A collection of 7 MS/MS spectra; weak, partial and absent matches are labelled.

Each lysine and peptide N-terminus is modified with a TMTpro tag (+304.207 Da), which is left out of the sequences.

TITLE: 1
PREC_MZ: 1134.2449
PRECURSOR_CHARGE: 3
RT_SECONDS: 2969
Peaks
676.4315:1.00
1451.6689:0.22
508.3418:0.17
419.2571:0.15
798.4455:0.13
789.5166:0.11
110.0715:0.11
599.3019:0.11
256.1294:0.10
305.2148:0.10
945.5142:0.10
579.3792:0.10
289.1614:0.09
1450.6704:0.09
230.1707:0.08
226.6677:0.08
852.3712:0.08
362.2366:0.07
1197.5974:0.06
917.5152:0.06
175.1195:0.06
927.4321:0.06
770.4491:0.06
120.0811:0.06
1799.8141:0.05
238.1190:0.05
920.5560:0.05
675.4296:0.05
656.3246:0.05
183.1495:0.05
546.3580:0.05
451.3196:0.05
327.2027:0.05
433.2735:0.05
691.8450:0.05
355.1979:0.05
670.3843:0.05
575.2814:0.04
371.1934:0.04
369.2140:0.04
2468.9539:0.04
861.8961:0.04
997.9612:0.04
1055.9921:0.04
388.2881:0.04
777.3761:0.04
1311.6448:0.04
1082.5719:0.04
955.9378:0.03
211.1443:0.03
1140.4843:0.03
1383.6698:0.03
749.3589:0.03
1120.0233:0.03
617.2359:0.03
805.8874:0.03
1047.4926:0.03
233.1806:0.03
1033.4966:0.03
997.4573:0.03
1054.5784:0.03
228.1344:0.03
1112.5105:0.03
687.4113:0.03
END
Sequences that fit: {"GGPPGQFHDNANGGQN[Deamidated]GTVQEIMIPAGK": "very likely, 90%"}
Calculated mass: 3399.7127 Da
Bonds covered: 21 of 27
Source protein: Far upstream element-binding protein 2 (KHSRP, Q92945)
Position in protein: 217-244
Order not fixed by the main ion series: P3-G5, N12-G13, Q15-N16, T18-V19, E21-I22
Peak identities:
* 110.0715 = Imm-H
* 120.0811 = Imm-F
* 183.1495 = internal IP-CO
* 211.1443 = internal IP
* 228.1344 = internal VQ
* 305.2148 = tag ion
* 362.2366 = b(1)
* 371.1934 = internal QEI
* 419.2571 = b(2)
* 451.3196 = y(1)
* 508.3418 = y(2)
* 579.3792 = y(3)
* 599.3019 = b(9)^2
* 656.3246 = b(10)^2
* 670.3843 = b(5)
* 676.4315 = y(4)
* 691.8450 = b(11)^2
* 770.4491 = a(6)
* 777.3761 = b(13)^2
* 789.5166 = y(5)
* 798.4455 = b(6)
* 805.8874 = b(14)^2
* 917.5152 = a(7)
* 920.5560 = y(6)
* 927.4321 = b(16)^2
* 945.5142 = b(7)
* 955.9378 = b(17)^2
* 997.4573 = b(18)-H2O^2
* 997.9612 = b(18)-NH3^2
* 1047.4926 = b(19)-NH3^2
* 1054.5784 = a(8)
* 1055.9921 = b(19)^2
* 1082.5719 = b(8)
* 1120.0233 = b(20)^2
* 1197.5974 = b(9)
* 1311.6448 = b(10)

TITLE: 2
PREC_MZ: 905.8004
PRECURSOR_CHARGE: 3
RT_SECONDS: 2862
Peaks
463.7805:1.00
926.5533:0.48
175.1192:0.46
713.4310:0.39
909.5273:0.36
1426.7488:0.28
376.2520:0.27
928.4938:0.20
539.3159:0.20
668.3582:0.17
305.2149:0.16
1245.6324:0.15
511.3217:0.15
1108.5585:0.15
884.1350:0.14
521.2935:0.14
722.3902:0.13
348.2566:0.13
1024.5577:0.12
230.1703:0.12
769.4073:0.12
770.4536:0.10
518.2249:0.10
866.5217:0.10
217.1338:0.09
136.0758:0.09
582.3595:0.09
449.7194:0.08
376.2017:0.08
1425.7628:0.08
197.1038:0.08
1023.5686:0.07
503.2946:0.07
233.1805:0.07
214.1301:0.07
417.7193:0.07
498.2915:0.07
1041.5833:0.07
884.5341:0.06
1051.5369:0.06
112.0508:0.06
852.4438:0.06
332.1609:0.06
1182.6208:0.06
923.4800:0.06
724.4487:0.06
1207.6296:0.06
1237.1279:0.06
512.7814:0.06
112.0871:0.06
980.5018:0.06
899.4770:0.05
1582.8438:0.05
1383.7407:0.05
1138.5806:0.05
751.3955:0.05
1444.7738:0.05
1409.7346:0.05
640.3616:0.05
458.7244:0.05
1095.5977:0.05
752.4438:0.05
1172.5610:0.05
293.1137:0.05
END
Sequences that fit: {"AYETM[Oxidation]AGAGVPFSAN[Deamidated]GRPLASGIR as its M+1 isotope": "very likely, 90%"}
Calculated mass: 2713.3818 Da
Bonds covered: 11 of 23
Source protein: Metastasis-associated protein MTA2 (MTA2, O94776)
Position in protein: 561-584
Order not fixed by the main ion series: M5-G9, P11-A14, G16-R17, P18-L19, A20-I23
Peak identities:
* 112.0871 = Imm-R-NH3
* 136.0758 = Imm-Y
* 175.1192 = y(1)
* 214.1301 = internal GR
* 293.1137 = internal YE
* 305.2149 = tag ion
* 332.1609 = internal PFS
* 348.2566 = a(1)
* 376.2520 = b(1)
* 463.7805 = y(9)^2
* 503.2946 = y(5)
* 511.3217 = a(2)
* 512.7814 = y(10)-NH3^2
* 518.2249 = internal PFSAN[Deamidated]
* 521.2935 = y(10)^2
* 539.3159 = b(2)
* 640.3616 = a(3)
* 668.3582 = b(3)
* 713.4310 = y(7)
* 722.3902 = y(14)^2
* 751.3955 = b(4)-H2O
* 769.4073 = b(4)
* 852.4438 = b(5)-CH4SO
* 884.1350 = prec-CH4SO^3
* 909.5273 = y(9)-NH3
* 923.4800 = b(6)-CH4SO
* 926.5533 = y(9)
* 980.5018 = b(7)-CH4SO
* 1023.5686 = y(10)-H2O
* 1024.5577 = y(10)-NH3
* 1041.5833 = y(10)
* 1051.5369 = b(8)-CH4SO
* 1095.5977 = y(11)-NH3
* 1108.5585 = b(9)-CH4SO
* 1172.5610 = b(9)
* 1182.6208 = y(12)-NH3
* 1207.6296 = b(10)-CH4SO
* 1425.7628 = y(14)-H2O
* 1426.7488 = y(14)-NH3
* 1582.8438 = y(16)-NH3

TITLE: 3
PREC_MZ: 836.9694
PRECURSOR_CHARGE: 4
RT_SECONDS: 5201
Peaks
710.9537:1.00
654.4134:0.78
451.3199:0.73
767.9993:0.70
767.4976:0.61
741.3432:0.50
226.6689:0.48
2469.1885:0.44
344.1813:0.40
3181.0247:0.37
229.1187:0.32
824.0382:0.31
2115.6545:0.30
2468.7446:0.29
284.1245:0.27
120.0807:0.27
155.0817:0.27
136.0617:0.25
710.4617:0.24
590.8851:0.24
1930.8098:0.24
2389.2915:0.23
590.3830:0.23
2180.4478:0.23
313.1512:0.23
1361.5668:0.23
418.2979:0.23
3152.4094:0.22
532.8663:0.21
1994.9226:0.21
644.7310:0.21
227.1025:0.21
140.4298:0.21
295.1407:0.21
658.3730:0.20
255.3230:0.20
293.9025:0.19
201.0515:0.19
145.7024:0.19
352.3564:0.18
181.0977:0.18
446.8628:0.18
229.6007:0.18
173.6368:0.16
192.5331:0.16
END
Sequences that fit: {"ITKLDQILLN[Deamidated]GNNITMLVPGGEGPEV": "toss-up, 60%", "ITKLDQILLNGN[Deamidated]NITMLVPGGEGPEV": "long shot, 10%", "ITKLDQILLNGNN[Deamidated]ITMLVPGGEGPEV": "long shot, 10%", "ITKLDQILLNGNNITMLVPGGEGPEV as its M+1 isotope": "long shot, 5%"}
A deamidated peptide is hard to tell from a heavier isotope of the unmodified one.
Source protein: U6 snRNA-associated Sm-like protein LSm5 (LSM5, Q9Y4Y9)
Position in protein: 66-91
Peak identities for the first candidate:
* 229.1187 = y(2)-H2O
* 284.1245 = internal EGP
* 344.1813 = y(3)
* 418.2979 = b(1)
* 532.8663 = b(4)^2
* 590.3830 = b(5)^2
* 590.8851 = b(5)^2 13C
* 654.4134 = b(6)^2
* 710.9537 = b(7)^2
* 741.3432 = y(8)
* 767.4976 = b(8)^2
* 767.9993 = b(8)^2 13C
* 824.0382 = b(9)^2

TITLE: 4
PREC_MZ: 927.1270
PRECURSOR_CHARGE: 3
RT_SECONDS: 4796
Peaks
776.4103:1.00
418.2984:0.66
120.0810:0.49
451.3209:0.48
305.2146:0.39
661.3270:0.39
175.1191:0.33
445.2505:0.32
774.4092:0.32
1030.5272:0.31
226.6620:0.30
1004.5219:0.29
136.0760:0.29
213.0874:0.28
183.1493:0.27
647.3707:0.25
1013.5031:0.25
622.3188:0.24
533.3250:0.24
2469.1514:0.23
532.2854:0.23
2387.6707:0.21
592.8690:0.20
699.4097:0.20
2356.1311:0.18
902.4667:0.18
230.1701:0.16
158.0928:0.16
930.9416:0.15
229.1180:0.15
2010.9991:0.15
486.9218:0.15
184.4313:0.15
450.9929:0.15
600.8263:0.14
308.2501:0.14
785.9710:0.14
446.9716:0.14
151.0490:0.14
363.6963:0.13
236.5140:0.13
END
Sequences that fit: {"IN[Deamidated]NEIDQLMNQMQQIETQQR": "very likely, 95%"}
Calculated mass: 2778.3601 Da
Bonds covered: 11 of 19
Source protein: Structural maintenance of chromosomes protein 3 (SMC3, Q9UQE7)
Position in protein: 707-726
Order not fixed by the main ion series: I5-D6, Q7-M12, T17-Q19
Peak identities:
* 158.0928 = y(1)-NH3
* 175.1191 = y(1)
* 229.1180 = internal ID
* 305.2146 = tag ion
* 418.2984 = b(1)
* 532.2854 = y(4)
* 533.3250 = b(2)
* 647.3707 = b(3)
* 661.3270 = y(5)
* 774.4092 = y(6)
* 776.4103 = b(4)
* 902.4667 = y(7)
* 1004.5219 = b(6)
* 1013.5031 = y(8)-NH3
* 1030.5272 = y(8)

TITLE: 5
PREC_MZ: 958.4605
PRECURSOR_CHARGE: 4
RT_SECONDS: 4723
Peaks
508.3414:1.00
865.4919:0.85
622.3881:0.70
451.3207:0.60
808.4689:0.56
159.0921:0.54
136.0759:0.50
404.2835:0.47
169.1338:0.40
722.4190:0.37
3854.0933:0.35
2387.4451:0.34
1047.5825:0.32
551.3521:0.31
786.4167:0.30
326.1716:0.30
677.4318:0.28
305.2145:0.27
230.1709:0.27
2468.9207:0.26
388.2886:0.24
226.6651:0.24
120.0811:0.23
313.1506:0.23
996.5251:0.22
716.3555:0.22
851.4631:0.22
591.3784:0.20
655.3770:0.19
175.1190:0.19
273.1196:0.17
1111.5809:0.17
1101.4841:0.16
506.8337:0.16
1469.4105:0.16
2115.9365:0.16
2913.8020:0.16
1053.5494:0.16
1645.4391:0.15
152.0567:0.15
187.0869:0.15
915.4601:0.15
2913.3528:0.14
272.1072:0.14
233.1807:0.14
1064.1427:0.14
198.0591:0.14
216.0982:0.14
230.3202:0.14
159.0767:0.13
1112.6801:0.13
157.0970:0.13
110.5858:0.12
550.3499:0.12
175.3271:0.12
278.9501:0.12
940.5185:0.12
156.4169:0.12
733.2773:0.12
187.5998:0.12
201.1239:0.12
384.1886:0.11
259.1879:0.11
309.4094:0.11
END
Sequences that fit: {"VFAWGMGTNYQLGTGQDEDAWSPVEMM[Oxidation]GK as its M+1 isotope": "very likely, 85%", "anything else": "long shot, 15%"}
Calculated mass: 3828.8083 Da
Bonds covered: 13 of 28
Source protein: Regulator of chromosome condensation (RCC1, P18754)
Position in protein: 366-394
Order not fixed by the main ion series: T8-S22, P23-V24
Peak identities:
* 120.0811 = Imm-F
* 136.0759 = Imm-Y
* 159.0767 = internal GT
* 159.0921 = Imm-W
* 216.0982 = internal TN
* 273.1196 = internal GTN
* 305.2145 = tag ion
* 326.1716 = internal PVE
* 404.2835 = b(1)
* 451.3207 = y(1)
* 508.3414 = y(2)
* 551.3521 = b(2)
* 591.3784 = y(3)-CH4SO
* 622.3881 = b(3)
* 655.3770 = y(3)
* 722.4190 = y(4)-CH4SO
* 786.4167 = y(4)
* 808.4689 = b(4)
* 851.4631 = y(5)-CH4SO
* 865.4919 = b(5)
* 915.4601 = y(5)
* 996.5251 = b(6)
* 1047.5825 = y(7)-CH4SO
* 1053.5494 = b(7)
* 1111.5809 = y(7)

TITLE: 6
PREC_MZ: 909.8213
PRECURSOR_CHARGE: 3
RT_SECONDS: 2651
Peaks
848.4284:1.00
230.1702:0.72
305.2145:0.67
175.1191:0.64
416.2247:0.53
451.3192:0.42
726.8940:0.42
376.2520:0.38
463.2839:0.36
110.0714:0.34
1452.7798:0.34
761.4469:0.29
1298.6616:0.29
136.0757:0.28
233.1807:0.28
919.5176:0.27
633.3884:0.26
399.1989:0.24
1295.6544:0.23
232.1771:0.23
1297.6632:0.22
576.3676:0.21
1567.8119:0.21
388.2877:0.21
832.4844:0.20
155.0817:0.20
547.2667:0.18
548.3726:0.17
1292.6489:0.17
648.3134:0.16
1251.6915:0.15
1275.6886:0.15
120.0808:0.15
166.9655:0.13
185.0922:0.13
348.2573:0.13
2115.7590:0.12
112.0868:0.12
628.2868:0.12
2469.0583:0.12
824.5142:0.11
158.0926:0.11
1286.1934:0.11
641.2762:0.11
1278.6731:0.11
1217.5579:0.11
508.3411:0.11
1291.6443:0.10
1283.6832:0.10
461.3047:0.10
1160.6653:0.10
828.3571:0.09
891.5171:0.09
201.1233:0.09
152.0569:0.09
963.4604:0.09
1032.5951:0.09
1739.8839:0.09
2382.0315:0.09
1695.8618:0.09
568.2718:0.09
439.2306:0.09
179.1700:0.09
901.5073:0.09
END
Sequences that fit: {"ASLGQASIQN[Deamidated]GKDSLTMPGSR": "near certain, 99%"}
Calculated mass: 2726.4518 Da
Bonds covered: 16 of 20
Source protein: Serine/threonine-protein kinase MARK2 (MARK2, Q7KZI7)
Position in protein: 492-512
Order not fixed by the main ion series: G11-K12, S14-L15, P18-S20
Peak identities:
* 112.0868 = Imm-R-NH3
* 155.0817 = internal PG
* 158.0926 = y(1)-NH3
* 175.1191 = y(1)
* 201.1233 = internal SL
* 305.2145 = tag ion
* 348.2573 = a(1)
* 376.2520 = b(1)
* 399.1989 = y(4)-NH3
* 416.2247 = y(4)
* 463.2839 = b(2)
* 547.2667 = y(5)
* 548.3726 = a(3)
* 576.3676 = b(3)
* 633.3884 = b(4)
* 648.3134 = y(6)
* 726.8940 = y(11)^2
* 761.4469 = b(5)
* 832.4844 = b(6)
* 848.4284 = y(8)
* 891.5171 = a(7)
* 901.5073 = b(7)-H2O
* 919.5176 = b(7)
* 963.4604 = y(9)
* 1032.5951 = b(8)
* 1160.6653 = b(9)
* 1275.6886 = b(10)
* 1452.7798 = y(11)
* 1567.8119 = y(12)
* 1695.8618 = y(13)

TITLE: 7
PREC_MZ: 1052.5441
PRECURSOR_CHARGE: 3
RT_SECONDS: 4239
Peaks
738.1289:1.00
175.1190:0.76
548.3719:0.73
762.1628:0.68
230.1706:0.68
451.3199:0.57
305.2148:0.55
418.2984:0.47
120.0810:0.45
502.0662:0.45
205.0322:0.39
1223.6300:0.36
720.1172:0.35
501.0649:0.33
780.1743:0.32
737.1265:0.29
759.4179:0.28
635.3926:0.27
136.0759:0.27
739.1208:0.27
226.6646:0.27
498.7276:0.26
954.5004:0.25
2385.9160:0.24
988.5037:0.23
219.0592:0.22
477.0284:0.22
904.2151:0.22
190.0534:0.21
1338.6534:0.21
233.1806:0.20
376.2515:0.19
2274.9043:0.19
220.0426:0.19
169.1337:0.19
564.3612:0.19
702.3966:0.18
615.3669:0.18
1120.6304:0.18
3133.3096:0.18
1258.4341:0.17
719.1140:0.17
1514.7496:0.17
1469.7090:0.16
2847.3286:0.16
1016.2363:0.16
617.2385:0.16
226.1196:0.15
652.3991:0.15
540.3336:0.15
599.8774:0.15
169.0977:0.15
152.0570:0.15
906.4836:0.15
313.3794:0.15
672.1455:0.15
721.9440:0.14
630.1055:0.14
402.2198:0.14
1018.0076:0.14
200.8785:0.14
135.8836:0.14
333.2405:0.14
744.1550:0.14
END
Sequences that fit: {"AGKVYAAATEDMDCLTFGSPVLMR as its M+1 isotope": "near certain, 99%"}
Calculated mass: 3153.6158 Da
Bonds covered: 13 of 23
Source protein: Flap endonuclease 1 (FEN1, P39748)
Position in protein: 169-192
Order not fixed by the main ion series: G2-Y5, A8-D11, L15-T16, P20-M23
Peak identities:
* 120.0810 = Imm-F
* 136.0759 = Imm-Y
* 175.1190 = y(1)
* 305.2148 = tag ion
* 376.2515 = b(1)
* 402.2198 = y(3)-NH3
* 564.3612 = b(5)^2
* 599.8774 = b(6)^2
* 615.3669 = y(5)
* 635.3926 = b(7)^2
* 702.3966 = y(6)
* 759.4179 = y(7)
* 906.4836 = y(8)
* 1018.0076 = b(14)^2
* 1120.6304 = y(10)
* 1223.6300 = y(11)
* 1338.6534 = y(12)
* 1469.7090 = y(13)

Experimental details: Biological source: Homo sapiens. Conditions of this sample: strain: LNCaP; material: nuclear lysate. Cleaved with trypsin. Instrument and fragmentation method: Orbitrap Exploris 480, HCD.